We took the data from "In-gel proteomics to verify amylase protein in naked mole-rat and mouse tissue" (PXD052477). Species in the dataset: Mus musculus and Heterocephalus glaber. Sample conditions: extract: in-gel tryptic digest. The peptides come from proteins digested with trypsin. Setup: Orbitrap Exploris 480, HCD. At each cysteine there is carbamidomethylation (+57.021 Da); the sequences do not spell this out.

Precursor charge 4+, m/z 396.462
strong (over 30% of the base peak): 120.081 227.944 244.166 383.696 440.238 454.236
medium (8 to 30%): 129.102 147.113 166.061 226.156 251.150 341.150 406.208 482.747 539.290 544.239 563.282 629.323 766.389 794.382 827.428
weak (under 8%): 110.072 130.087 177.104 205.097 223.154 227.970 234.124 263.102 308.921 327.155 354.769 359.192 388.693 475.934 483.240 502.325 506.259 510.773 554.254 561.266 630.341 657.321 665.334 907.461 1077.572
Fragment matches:
147.11	y1
244.17	y2
359.19	y3
506.26	y4
563.28	y5
251.15	b2
665.33	b5
794.38	b6
907.46	b7
454.24	b7(2+)
510.77	b8(2+)
1077.57	b9
539.29	b9(2+)
129.10	y1-H2O
130.09	y1-NH3
226.16	y2-H2O
388.69	b6-H2O(2+)
223.15	a2
766.39	a6
177.10	int(GF-CO)
205.10	int(GF)
263.10	int(FD)
544.24	int(EERE)
110.07	imm H
120.08	imm F
Peptide candidates:
#1 IHEEREILGFDPK: 99%
Modifications: none; Monoisotopic mass: 1581.8151 Da; Bond coverage: 9 of 12; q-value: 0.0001; Observed mass: 1581.819 Da